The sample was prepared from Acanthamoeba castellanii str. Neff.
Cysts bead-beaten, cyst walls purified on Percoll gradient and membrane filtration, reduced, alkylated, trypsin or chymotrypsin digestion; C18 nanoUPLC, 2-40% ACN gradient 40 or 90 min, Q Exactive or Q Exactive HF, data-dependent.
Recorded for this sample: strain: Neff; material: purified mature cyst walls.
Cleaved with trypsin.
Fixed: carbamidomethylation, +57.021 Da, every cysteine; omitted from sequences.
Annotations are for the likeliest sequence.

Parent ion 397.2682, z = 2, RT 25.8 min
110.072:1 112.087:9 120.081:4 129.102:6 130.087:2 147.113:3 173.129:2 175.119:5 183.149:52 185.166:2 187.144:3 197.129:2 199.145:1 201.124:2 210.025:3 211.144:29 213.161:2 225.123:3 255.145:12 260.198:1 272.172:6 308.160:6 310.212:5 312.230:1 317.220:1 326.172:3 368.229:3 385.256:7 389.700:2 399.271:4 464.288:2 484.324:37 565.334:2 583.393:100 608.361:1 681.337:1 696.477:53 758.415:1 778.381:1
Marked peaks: 175.119 is y1 +R | 272.172 is y2 +P | 385.256 is y3 +L | 484.324 is y4 +V | 583.393 is y5 +V | 696.477 is y6 +L | 211.144 is b2 +PL | 310.212 is b3 +V | 255.145 is y2-NH3 | 368.229 is y3-NH3 | 183.149 is a2 | 185.166 is internal-LV-CO | 199.145 is internal-VV | 213.161 is internal-LV | 312.230 is internal-LVV | 112.087 is R-NH3 immonium
Proposed sequence: PLVVLPR (prob. 0.99)
Monoisotopic mass: 792.5222 Da
Explained intensity: 86%
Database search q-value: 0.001
Source protein: Twinarginine translocation pathway protein, putative (ACA1_068450, L8HFQ2)
Position in protein: 529-535
Order not fixed by the main ion series: none